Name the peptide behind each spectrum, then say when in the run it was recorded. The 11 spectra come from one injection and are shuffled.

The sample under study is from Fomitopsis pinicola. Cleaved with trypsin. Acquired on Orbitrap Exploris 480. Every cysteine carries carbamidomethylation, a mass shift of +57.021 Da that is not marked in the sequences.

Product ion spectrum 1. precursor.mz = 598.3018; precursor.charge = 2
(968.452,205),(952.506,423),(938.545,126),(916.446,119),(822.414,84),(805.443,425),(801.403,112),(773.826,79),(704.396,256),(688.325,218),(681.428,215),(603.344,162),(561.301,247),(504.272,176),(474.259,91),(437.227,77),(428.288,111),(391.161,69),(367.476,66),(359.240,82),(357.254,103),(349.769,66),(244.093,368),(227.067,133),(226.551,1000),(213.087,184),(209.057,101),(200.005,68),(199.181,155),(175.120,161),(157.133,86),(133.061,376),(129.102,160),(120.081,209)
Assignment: DQFTTVELSR
Certainty: very strong, 99%
Other candidates: none in contention
Marked peaks: 805.443 = y7 | 952.506 = y8 | 244.093 = b2 | 704.396 = y6 | 120.081 = imm. F | 504.272 = y4 | 603.344 = y5 | 175.120 = y1 | 227.067 = b2-NH3 | 916.446 = b8-H2O | 391.161 = b3
tR = 50.5 min

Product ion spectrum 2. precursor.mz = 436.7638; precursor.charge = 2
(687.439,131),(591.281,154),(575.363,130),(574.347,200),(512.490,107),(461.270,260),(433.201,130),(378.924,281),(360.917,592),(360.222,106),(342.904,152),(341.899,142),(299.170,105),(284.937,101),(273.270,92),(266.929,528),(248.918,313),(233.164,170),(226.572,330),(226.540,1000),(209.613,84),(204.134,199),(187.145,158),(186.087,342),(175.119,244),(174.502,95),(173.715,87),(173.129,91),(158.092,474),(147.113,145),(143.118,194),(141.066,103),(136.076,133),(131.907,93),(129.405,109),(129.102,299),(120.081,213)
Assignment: NALLTGVGK
Certainty: very strong, 99%
Other candidates: none in contention
Marked peaks: 158.092 = a2 | 186.087 = b2 | 129.102 = y1-H2O | 461.270 = y5 | 574.347 = y6 | 204.134 = y2 | 147.113 = y1 | 687.439 = y7 | 360.222 = y4 | 299.170 = b3
tR = 31.8 min

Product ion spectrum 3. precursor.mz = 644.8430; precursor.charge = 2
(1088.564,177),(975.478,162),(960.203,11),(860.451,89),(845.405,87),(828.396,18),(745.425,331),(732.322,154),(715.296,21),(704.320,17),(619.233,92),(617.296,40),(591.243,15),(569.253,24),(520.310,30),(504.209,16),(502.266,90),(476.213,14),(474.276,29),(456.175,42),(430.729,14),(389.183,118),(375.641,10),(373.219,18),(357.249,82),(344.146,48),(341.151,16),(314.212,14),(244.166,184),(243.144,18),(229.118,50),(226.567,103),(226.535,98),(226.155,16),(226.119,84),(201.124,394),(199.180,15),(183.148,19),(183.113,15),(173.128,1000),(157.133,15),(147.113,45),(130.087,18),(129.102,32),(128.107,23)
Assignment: SIIDDPQYLPK
Certainty: very strong, 99%
Other candidates: none in contention
Marked peaks: 173.128 = a2 | 201.124 = b2 | 745.425 = y6 | 244.166 = y2 | 1088.564 = y9 | 975.478 = y8 | 389.183 = internal-PQY | 502.266 = internal-PQYL | 860.451 = y7 | 226.119 = internal-PQ | 357.249 = y3 | 229.118 = internal-ID | 344.146 = internal-IDD | 147.113 = y1 | 456.175 = internal-DDPQ | 129.102 = y1-H2O | 520.310 = y4 | 130.087 = y1-NH3 | 373.219 = y6 2+ | 226.155 = y2-H2O | 504.209 = internal-DPQY | 183.113 = b2-H2O | 430.729 = y7 2+
tR = 59.3 min

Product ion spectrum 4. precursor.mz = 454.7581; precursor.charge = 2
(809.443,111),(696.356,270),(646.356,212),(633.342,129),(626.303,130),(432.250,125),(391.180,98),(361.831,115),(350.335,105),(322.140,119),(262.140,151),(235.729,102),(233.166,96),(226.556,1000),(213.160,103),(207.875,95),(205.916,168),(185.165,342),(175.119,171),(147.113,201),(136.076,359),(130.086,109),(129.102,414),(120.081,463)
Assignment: VLTYGLDK
Certainty: very strong, 99%
Other candidates: none in contention
Marked peaks: 129.102 = y1-H2O | 136.076 = imm. Y | 185.165 = a2 | 696.356 = y6 | 147.113 = y1 | 262.140 = y2 | 432.250 = y4 | 322.140 = internal-TYG | 809.443 = y7 | 130.086 = y1-NH3 | 213.160 = b2
tR = 36.0 min

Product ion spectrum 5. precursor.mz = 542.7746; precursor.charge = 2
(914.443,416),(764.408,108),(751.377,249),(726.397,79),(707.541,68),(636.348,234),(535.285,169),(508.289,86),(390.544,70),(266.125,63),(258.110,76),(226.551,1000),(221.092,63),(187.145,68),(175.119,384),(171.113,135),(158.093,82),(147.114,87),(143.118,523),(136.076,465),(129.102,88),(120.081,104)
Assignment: AVYDQVYAR
Certainty: very strong, 99%
Other candidates: none in contention
Marked peaks: 143.118 = a2 | 136.076 = imm. Y | 914.443 = y7 | 175.119 = y1 | 751.377 = y6 | 636.348 = y5 | 171.113 = b2 | 508.289 = y4 | 158.093 = y1-NH3
tR = 35.0 min

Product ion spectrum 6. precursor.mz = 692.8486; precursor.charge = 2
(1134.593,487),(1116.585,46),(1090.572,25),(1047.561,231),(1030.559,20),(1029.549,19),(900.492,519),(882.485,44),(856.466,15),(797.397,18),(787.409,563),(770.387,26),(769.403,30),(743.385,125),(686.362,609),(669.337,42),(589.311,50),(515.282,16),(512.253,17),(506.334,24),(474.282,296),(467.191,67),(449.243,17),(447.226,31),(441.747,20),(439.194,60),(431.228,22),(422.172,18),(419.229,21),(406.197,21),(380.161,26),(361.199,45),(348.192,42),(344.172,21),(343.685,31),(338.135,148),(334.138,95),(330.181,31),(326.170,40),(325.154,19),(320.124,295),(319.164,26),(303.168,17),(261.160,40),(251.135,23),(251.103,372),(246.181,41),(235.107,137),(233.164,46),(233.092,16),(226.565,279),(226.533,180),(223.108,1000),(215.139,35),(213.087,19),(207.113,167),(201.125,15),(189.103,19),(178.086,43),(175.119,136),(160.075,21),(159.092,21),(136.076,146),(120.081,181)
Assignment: SYSFLTPDLWR
Certainty: very strong, 99%
Other candidates: none in contention
Marked peaks: 223.108 = a2 | 686.362 = y5 | 787.409 = y6 | 900.492 = y7 | 1134.593 = y9 | 251.103 = b2 | 474.282 = y3 | 320.124 = b3-H2O | 1047.561 = y8 | 120.081 = imm. F | 207.113 = internal-SF-CO | 338.135 = b3 | 136.076 = imm. Y | 235.107 = internal-SF | 175.119 = y1 | 467.191 = b4-H2O | 589.311 = y4 | 233.164 = internal-FL-CO | 1116.585 = y9-H2O | 361.199 = y2 | 882.485 = y7-H2O | 348.192 = internal-SFL | 669.337 = y5-NH3 | 261.160 = internal-FL | 326.170 = internal-PDL | 215.139 = internal-LT | 343.685 = y5 2+ | 330.181 = internal-SFL-H2O | 769.403 = y6-H2O | 770.387 = y6-NH3 | 159.092 = imm. W | 344.172 = y2-NH3 | 441.747 = y7-H2O 2+ | 1030.559 = y8-H2O iso1 | 1029.549 = y8-H2O | 213.087 = internal-PD | 449.243 = internal-SFLT | 512.253 = internal-PDLW | 515.282 = y8-H2O 2+ | 233.092 = b2-H2O
tR = 89.4 min

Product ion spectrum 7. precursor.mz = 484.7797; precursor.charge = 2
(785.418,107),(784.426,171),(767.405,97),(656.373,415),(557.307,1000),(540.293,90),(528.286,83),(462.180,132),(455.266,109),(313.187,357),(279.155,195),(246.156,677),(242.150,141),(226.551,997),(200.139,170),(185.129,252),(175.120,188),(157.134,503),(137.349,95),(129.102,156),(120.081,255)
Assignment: ALQVPVDAR
Certainty: very strong, 99%
Other candidates: none in contention
Marked peaks: 557.307 = y5 | 246.156 = y2 | 157.134 = a2 | 656.373 = y6 | 313.187 = b3 | 185.129 = b2 | 279.155 = y5 2+ | 175.120 = y1 | 784.426 = y7 | 242.150 = internal-LQ | 767.405 = y7-NH3
tR = 35.0 min

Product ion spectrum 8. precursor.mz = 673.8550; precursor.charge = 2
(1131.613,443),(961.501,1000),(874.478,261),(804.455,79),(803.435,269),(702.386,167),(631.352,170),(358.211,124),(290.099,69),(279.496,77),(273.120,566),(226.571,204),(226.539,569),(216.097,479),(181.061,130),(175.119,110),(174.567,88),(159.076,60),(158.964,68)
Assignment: SQGISATASQQLR
Certainty: very strong, 99%
Other candidates: none in contention
Marked peaks: 961.501 = y9 | 273.120 = b3 | 216.097 = b2 | 1131.613 = y11 | 803.435 = y7 | 874.478 = y8 | 631.352 = y5 | 702.386 = y6 | 175.119 = y1 | 159.076 = internal-SA
tR = 25.7 min

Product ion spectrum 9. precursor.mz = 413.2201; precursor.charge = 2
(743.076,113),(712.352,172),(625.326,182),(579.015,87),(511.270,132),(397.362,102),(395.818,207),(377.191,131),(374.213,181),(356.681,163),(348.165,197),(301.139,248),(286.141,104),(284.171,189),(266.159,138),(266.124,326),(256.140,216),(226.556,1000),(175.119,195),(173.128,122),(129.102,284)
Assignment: LSNHAQR
Certainty: very strong, 98%
Other candidates: none in contention
Marked peaks: 256.140 = y4 2+ | 348.165 = y6-NH3 2+ | 175.119 = y1 | 625.326 = y5 | 374.213 = y3 | 712.352 = y6 | 356.681 = y6 2+ | 511.270 = y4 | 173.128 = a2
tR = 10.3 min

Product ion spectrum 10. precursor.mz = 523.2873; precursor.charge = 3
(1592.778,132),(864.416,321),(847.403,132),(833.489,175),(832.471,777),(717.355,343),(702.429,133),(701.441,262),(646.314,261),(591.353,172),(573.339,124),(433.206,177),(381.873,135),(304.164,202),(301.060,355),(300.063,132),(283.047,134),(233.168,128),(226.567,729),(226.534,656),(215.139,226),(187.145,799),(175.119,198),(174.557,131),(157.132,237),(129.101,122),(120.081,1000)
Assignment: TKFTLIFANVEER
Certainty: very strong, 99%
Other candidates: none in contention
Marked peaks: 120.081 = imm. F | 717.355 = y6 | 864.416 = y7 | 646.314 = y5 | 304.164 = y2 | 175.119 = y1 | 433.206 = y3 | 833.489 = b7-H2O | 591.353 = b5 | 847.403 = y7-NH3 | 573.339 = b5-H2O
tR = 65.8 min

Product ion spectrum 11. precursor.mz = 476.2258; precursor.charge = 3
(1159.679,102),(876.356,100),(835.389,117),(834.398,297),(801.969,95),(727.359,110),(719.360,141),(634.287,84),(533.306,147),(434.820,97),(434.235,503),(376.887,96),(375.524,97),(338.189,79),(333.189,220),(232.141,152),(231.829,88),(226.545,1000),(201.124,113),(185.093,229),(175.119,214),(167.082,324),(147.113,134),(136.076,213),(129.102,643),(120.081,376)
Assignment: EMGFKDGEVTTGR
Certainty: very strong, 99%
Other candidates: none in contention
Marked peaks: 434.235 = y4 | 120.081 = imm. F | 834.398 = y8 | 333.189 = y3 | 175.119 = y1 | 232.141 = y2 | 533.306 = y5 | 719.360 = y7 | 876.356 = b8-H2O
tR = 28.1 min